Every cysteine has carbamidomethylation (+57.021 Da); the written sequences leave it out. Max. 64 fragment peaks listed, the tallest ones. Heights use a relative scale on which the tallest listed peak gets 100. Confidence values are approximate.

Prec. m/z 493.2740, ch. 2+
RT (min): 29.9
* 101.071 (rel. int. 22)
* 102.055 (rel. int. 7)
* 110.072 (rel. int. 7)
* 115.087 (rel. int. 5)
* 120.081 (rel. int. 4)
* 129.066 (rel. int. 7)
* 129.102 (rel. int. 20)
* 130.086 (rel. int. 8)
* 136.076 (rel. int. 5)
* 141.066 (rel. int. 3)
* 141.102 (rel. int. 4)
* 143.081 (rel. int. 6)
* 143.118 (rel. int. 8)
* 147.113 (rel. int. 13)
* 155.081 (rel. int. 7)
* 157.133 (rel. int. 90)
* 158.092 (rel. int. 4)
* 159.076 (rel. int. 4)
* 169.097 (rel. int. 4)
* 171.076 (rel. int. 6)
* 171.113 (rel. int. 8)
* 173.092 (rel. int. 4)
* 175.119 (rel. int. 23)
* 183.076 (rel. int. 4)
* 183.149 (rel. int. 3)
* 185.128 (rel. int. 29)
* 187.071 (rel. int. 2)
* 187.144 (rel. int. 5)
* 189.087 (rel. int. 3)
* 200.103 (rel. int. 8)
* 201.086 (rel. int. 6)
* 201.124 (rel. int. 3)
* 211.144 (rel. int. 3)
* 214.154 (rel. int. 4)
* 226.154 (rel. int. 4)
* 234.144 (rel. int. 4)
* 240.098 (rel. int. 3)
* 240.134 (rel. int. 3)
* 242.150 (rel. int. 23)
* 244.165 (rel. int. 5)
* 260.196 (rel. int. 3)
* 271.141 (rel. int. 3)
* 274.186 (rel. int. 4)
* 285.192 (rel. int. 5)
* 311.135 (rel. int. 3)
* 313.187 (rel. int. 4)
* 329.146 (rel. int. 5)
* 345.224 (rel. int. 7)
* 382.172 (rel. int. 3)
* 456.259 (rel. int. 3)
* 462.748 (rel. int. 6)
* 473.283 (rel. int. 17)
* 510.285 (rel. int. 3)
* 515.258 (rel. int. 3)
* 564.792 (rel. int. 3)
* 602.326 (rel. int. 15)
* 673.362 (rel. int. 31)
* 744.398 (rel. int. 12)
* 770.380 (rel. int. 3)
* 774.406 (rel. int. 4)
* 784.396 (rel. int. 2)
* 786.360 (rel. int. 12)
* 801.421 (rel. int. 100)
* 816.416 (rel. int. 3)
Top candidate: ALGAAEQAVR
Conf.: 0.99
Elemental formula: C41H72N14O14 | Calculated mass: 984.5352 Da | Matched intensity: 73% | Bonds covered: 8 of 9 | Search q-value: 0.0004 | Source protein: Uncharacterized protein (D9Q98_008985, A0A9D4TGZ0) | Residues: 137-146 | Taxon: Chlorella vulgaris | Measured neutral mass: 984.533 Da | Order taken from the database: A1-L2
Marked peaks:
mz,ion
101.071,imm. Q
102.055,imm. E
115.087,internal AA-CO
129.066,internal GA
143.081,internal AA
143.118,internal LG-CO
157.133,a2
158.092,y1-NH3
171.113,internal LG
173.092,internal AE-CO
175.119,y1
183.076,internal AE-H2O
185.128,b2
200.103,internal QA
201.086,internal AE
214.154,a3
242.150,b3
274.186,y2
285.192,a4
311.135,internal AEQ-H2O
313.187,b4
329.146,internal AEQ
345.224,y3
456.259,y4-NH3
473.283,y4
602.326,y5
673.362,y6
744.398,y7
784.396,y8-NH3
801.421,y8

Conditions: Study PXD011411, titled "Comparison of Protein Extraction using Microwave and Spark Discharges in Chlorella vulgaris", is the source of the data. The sample was sourced from Chlorella vulgaris. Pellets bead-homogenised in TRIS/NaCl/TCEP buffer with CHAPS rinse; acetone precipitation, TCEP reduction, iodoacetamide alkylation, trypsin digestion, C18 stage-tip desalting; nano-LC reversed-phase C18 245 min gradient on Q Exactive, DDA Top10 HCD, label-free. Conditions of this sample: material: whole cells; treatment: spark discharge; extract: pellet; time: directly processed. Protease: trypsin. Data were collected with HCD fragmentation on Q Exactive.